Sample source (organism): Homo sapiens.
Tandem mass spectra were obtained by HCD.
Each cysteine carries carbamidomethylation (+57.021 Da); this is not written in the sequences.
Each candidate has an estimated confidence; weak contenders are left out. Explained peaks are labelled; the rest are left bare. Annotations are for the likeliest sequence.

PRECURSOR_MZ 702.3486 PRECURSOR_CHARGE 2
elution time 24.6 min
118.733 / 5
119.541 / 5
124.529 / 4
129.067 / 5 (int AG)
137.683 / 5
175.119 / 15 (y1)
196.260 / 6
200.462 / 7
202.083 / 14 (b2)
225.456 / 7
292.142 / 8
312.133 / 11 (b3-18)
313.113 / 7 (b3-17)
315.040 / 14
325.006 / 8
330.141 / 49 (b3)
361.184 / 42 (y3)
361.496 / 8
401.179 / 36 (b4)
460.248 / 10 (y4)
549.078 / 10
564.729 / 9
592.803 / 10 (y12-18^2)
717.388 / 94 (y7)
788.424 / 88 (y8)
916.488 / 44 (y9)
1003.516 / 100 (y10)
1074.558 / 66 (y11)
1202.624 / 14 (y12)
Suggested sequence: NSQASQAGSLVGER [high]
Elemental formula: C55H94N20O23 | Error: +1.8 ppm | Matched intensity: 86% | Bond coverage: 9 of 13 | Source protein: B-cell CLL/lymphoma 6 member B protein (BCL6B, Q8N143) | Organism: Homo sapiens | Residues the ladder does not order: N1-S2, G8-L10, G12-E13